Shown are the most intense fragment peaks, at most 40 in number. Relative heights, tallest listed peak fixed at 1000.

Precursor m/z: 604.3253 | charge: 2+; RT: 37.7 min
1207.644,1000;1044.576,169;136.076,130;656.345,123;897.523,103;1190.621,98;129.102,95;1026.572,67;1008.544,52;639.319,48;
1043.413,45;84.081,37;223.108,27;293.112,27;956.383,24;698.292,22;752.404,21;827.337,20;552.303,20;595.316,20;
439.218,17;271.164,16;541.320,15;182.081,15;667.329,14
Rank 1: RLRDDIKEY, probability 99%
Modified residues: none
Molecular formula: C52H86N16O17
Backbone bonds with an ion: 5 of 8
Ion assignments: 84.081 immonium K-NH3 | 136.076 immonium Y | 182.081 y1 | 271.164 b4^2 | 293.112 y2-H2O | 439.218 y3 | 541.320 b4 | 552.303 y4 | 595.316 precursor-H2O^2 | 639.319 b5-NH3 | 656.345 b5 | 667.329 y5 | 752.404 b6-NH3 | 897.523 b7 | 1026.572 b8 | 1207.644 precursor

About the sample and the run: The sample was prepared from Homo sapiens. Experimental condition: extract: MHC class I immunoprecipitated peptides. The analysis was done without digesting the sample with a protease. These spectra were measured on orbitrap.